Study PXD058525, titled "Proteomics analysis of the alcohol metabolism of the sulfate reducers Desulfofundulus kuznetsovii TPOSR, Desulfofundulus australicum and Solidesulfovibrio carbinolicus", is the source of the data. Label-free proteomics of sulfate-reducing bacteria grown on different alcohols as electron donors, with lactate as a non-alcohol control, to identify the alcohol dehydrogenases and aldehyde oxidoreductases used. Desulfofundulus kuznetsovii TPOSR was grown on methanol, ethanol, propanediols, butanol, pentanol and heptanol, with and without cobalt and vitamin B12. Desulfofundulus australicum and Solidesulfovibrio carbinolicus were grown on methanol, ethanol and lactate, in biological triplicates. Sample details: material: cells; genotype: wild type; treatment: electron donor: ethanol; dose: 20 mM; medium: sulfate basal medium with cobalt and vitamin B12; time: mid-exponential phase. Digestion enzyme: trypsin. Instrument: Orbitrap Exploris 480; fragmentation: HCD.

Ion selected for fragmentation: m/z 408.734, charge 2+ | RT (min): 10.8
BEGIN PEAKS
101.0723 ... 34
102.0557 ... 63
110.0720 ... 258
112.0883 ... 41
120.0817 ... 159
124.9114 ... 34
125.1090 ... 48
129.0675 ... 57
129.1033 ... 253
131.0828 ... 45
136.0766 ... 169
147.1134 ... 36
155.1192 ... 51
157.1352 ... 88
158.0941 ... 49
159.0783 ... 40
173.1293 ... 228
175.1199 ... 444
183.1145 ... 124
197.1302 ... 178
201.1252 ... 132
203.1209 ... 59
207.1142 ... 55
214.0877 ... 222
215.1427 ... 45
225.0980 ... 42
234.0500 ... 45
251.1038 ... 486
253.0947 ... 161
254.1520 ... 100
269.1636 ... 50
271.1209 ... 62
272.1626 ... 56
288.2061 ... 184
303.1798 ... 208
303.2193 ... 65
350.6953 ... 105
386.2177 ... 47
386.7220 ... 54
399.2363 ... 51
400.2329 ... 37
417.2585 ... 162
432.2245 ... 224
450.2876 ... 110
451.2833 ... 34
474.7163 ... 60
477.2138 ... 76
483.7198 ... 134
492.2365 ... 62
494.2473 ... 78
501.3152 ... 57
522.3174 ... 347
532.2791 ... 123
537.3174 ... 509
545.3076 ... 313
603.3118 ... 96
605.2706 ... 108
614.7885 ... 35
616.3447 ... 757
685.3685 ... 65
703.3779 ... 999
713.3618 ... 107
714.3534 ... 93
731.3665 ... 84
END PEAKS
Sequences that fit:
1. LSALEQR, probability 0.99
Mods: none | Monoisotopic mass: 815.4501 Da | Explained intensity: 41% | From protein: Mechanosensitive ion channel protein (C3Y92_04125, A0A4P6HH79) | Protein positions: 794-800
Explained peaks:
175.12  y1
303.18  y2
432.22  y3
545.31  y4
616.34  y5
703.38  y6
201.13  b2
272.16  b3
158.09  y1-NH3
685.37  y6-H2O
183.11  b2-H2O
254.15  b3-H2O
173.13  a2
101.07  imm Q
102.06  imm E
112.09  imm R-NH3